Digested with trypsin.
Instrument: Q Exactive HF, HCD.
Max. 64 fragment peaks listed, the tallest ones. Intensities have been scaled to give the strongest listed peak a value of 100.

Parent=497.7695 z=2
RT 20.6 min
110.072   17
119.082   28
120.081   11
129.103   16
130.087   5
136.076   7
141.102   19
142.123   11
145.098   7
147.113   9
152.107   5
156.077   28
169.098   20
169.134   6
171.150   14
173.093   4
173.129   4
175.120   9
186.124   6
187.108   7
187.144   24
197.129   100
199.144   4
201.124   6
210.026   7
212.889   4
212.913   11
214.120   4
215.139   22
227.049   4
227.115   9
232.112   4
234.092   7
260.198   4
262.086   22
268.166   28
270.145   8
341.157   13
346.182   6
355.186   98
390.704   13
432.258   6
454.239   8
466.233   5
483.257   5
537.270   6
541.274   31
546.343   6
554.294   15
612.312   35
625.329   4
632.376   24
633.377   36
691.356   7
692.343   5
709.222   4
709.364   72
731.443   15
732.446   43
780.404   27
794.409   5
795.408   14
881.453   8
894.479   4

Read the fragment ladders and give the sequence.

A neutral mass of 993.524 Da follows from the precursor at m/z 497.7695 with charge 2+.

y fragments, read from the C-terminus, starting with one water and one proton (19.018):
y1 156.077: +137.059 = H
y2 227.115: +71.038 = A
y3 341.157: +114.042 = N
y4 454.239: +113.082 = L/I
y5 541.274: +87.035 = S
y6 612.312: +71.038 = A
y7 709.364: +97.052 = P
y8 780.404: +71.040 = A
y9 881.453: +101.049 = T
Subtract the last y ion from the whole peptide (MH+): 113.08 = L/I

Match: LTAPASLNAH, calculated mass 993.524 Da. These steps cannot tell L from I.

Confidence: 99%
Peak labels:
b2-H2O+ 197.129
y7++ 355.186
y7+ 709.364
y6+ 612.312
y5+ 541.274
y1+ 156.077
b3-H2O+ 268.166
y8+ 780.404
a2+ 187.144
b2+ 215.139
int AP 169.098
int AP-CO 141.102
Imm-H 110.072
int PASLNA 554.294
y3+ 341.157
y8++ 390.704
y2+ 227.115
y9+ 881.453
int TAP 270.145
y4+ 454.239
y7-H2O+ 691.356
int TA-CO 145.098
int SL 201.124
y7-H2O++ 346.182
int PASLN 483.257
y7-NH3+ 692.343
int SL-CO 173.129
int TA 173.093